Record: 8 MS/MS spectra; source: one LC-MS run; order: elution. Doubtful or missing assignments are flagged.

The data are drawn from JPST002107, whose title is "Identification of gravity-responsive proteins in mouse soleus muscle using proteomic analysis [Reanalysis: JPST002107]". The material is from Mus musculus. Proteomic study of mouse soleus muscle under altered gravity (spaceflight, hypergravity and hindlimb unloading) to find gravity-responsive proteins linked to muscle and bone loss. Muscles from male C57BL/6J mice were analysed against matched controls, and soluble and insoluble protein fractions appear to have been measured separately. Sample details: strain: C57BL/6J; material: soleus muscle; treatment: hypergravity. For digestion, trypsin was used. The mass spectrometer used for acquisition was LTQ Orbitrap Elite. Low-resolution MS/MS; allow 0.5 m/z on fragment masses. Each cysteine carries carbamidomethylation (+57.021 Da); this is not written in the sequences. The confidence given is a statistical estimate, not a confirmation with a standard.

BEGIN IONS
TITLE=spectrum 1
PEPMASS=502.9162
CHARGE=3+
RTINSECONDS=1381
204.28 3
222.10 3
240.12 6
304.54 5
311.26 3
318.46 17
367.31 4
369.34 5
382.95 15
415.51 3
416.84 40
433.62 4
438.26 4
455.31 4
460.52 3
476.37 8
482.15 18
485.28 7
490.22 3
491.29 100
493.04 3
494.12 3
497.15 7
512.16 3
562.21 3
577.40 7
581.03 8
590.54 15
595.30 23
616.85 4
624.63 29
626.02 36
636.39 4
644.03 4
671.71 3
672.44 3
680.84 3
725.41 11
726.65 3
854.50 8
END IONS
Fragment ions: y2 +GK at 204.28, y3 +Y at 367.31, y4 +A at 438.26, y6 +TW at 725.41, y7 +E at 854.50, y10++ +STH at 590.54, y11++ +A at 626.02, b3-NH3 at 311.26, b6-NH3 at 636.39, b6-H2O++ at 318.46, b7-H2O++ at 382.95
Candidates:
1) QKASTHETWAYGK (99%)
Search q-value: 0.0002

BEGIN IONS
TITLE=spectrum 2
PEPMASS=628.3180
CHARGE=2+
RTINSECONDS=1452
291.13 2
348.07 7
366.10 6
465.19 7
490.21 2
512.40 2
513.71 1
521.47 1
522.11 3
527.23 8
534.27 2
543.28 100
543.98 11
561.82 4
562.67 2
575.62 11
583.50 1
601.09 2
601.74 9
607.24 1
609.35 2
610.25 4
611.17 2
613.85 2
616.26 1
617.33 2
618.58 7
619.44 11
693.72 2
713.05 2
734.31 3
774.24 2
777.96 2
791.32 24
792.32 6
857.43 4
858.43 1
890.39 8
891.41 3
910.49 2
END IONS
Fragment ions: y5 at 543.28, p-H2O++ at 619.44
Candidates:
1) DPSQTSPLGTPR (25%)
2) other (75%)

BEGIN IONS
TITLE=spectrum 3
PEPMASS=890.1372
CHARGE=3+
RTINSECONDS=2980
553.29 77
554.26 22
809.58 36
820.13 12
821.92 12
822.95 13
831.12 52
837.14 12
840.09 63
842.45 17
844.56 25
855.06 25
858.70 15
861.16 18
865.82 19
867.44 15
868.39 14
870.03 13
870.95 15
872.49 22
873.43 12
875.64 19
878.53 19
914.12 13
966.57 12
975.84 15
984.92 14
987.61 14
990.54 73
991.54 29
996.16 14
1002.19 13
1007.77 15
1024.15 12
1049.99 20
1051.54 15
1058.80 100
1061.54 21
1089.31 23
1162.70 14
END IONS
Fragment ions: y5 at 553.29, y9 at 990.54, y10 +A at 1061.54, y11 +T at 1162.70, y16++ at 809.58, b9 at 867.44, b11 +PS at 1051.54, b18++ at 840.09, b21++ +PVQ at 1002.19, b22++ +I at 1058.80, b18-H2O++ at 831.12, y5 iso1 at 554.26, y9 iso1 at 991.54
Candidates:
1) TAAPKETPAPSPEGATTAPVQIPPSPR (90%)
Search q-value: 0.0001

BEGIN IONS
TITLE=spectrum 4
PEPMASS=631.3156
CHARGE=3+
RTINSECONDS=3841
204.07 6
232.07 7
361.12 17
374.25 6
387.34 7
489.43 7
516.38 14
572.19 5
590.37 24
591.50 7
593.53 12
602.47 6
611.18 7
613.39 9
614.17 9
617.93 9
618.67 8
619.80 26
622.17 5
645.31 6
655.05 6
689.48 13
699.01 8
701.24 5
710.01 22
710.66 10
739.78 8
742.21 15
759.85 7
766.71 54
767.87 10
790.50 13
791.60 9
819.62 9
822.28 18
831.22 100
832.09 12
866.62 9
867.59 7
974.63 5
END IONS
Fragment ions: y6 at 618.67, y7 +A at 689.48, y13++ at 645.31, b7 at 819.62, b11++ at 602.47, y12-H2O++ at 572.19, b11-H2O++ at 593.53
Candidates:
1) (+42.01)-DIVM(+15.99)SQSPSSLAVSVGEK (90%)
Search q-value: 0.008

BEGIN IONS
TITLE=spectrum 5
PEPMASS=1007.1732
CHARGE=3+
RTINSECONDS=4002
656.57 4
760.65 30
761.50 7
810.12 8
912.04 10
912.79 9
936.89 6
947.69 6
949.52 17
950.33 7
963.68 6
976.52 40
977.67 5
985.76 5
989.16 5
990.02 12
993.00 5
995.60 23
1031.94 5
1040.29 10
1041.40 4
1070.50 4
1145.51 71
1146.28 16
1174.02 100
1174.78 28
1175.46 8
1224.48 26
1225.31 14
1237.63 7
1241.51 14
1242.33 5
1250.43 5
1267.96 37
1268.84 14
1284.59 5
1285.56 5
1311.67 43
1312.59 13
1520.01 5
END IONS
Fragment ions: y8 at 949.52, y14++ at 760.65, y15++ +V at 810.12, y18++ +AGF at 947.69, y20++ +QG at 1040.29, y22++ +PI at 1145.51, y23++ +G at 1174.02, y24++ +T at 1224.48, y25++ +S at 1267.96, b14-NH3 at 1237.63, y17++ or b20-H2O++ at 912.04, y8 iso1 at 950.33
Candidates:
1) VADLSSTGPIQGAGFVPSVGTEENKTCVAK (90%)
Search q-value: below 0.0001

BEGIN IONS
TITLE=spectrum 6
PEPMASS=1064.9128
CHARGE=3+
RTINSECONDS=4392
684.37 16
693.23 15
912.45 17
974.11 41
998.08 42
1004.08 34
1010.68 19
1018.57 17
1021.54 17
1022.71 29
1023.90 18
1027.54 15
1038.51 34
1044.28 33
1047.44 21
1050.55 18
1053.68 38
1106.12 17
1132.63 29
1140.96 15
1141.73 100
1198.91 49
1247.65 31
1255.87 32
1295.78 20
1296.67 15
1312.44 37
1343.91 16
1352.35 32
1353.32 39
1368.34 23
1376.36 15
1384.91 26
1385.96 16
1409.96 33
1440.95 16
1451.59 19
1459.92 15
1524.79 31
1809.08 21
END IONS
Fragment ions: y9 at 1018.57, y11 +TQ at 1247.65, y12 +H at 1384.91, y12++ at 693.23, y21++ at 1198.91, y24++ +ELL at 1376.36, y27+++ +AEQ at 1027.54, b6 at 684.37, b8 +LD at 912.45, b16 at 1809.08, b23++ at 1295.78, b24++ +I at 1352.35, b26++ +NT at 1459.92, y12 iso1 at 1385.96
Candidates:
1) IAEQELLDASERVQLLHTQNTSLINTKK (90%)
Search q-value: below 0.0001

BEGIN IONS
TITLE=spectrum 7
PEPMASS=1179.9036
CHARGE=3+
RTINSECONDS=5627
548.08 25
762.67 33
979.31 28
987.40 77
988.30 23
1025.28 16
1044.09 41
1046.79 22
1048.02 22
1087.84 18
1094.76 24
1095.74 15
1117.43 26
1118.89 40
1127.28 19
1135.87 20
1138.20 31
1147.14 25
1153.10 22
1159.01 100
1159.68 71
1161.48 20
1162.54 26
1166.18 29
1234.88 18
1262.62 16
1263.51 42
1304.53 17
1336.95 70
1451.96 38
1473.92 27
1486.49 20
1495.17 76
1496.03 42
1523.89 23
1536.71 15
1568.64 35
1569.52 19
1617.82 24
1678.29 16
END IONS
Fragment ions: y11 at 1094.76, y11++ at 548.08, y19++ at 987.40, y21++ +M(+15.99)L at 1117.43, y24++ +GSF at 1262.62, y28++ at 1495.17, y29++ +F at 1568.64, y31+++ +SM at 1118.89, b19-H2O++ at 1048.02, y11 iso1 at 1095.74
Candidates:
1) ALSMFSDDFGSFM(+15.99)LPHSEPLAFPARPGGQGNIK (60%)
2) other (40%)

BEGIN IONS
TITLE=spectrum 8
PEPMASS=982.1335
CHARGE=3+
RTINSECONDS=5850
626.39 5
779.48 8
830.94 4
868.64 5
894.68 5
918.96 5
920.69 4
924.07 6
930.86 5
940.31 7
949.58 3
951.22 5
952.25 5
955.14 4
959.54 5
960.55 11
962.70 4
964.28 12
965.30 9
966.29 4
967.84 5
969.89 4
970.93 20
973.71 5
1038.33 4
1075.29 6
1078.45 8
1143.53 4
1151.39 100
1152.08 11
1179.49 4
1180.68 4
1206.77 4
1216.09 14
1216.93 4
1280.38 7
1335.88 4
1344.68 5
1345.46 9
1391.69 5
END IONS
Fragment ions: y6 at 779.48, y8 +AN at 964.28, y9 +N at 1078.45, y15++ at 924.07, y19++ at 1151.39, y20++ +E at 1216.09, y21++ +E at 1280.38, y22++ +E at 1344.68, b10-H2O at 1179.49, y8 iso1 at 965.30
Candidates:
1) QQEEEPEIDVWELLKNANPNEYEK (90%)
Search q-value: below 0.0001